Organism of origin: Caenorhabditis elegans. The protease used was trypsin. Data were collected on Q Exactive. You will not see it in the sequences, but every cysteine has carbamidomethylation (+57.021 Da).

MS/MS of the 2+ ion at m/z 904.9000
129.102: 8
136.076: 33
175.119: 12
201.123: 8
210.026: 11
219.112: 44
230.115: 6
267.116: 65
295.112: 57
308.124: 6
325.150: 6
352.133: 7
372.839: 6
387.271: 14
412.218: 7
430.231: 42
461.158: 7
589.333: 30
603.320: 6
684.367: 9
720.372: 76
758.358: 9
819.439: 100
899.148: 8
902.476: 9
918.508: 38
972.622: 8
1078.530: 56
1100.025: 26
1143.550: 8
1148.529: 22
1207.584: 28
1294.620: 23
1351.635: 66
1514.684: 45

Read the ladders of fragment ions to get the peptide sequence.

For precursor m/z 904.9000 and charge 2+: neutral mass 1807.785 Da.

The y series goes from the C-terminus, and its starting value is water plus a proton (19.018):
y1 175.119: +156.101 = R
y3 387.271: +212.152 = possibly L/I + V (order not shown)
y5 589.333: +202.062 = possibly A + M, or D + S (order not shown)
y6 720.372: +131.039 = M
y7 819.439: +99.067 = V
y8 918.508: +99.069 = V
y9 1078.530: +160.022 = C(+57.02)
y10 1207.584: +129.054 = E
y11 1294.620: +87.036 = S
y12 1351.635: +57.015 = G
y13 1514.684: +163.049 = Y
MH+ exceeds the last y ion by 294.11, corresponding to possibly F + M(+15.99), or M + Y (order not shown)

What the steps support is [gap 294.11]YGSECVVM[gap 202.062][gap 212.152]R; they leave the rest open.

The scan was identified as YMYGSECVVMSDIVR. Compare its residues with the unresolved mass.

The gap of 294.11 is YM, calculated 294.104.
The gap of 202.062 is SD, calculated 202.059.
The gap of 212.152 is IV, calculated 212.152.
Its calculated mass is 1807.794 Da, and the precursor gives 1807.785.

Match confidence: firm, 99%
Assignments:
m/z 136.076: imm. Y
m/z 175.119: y1
m/z 267.116: a2
m/z 295.112: b2
m/z 308.124: internal-YGS
m/z 352.133: internal-MYG
m/z 387.271: y3
m/z 589.333: y5
m/z 720.372: y6
m/z 819.439: y7
m/z 918.508: y8
m/z 1078.530: y9
m/z 1207.584: y10
m/z 1294.620: y11
m/z 1351.635: y12
m/z 1514.684: y13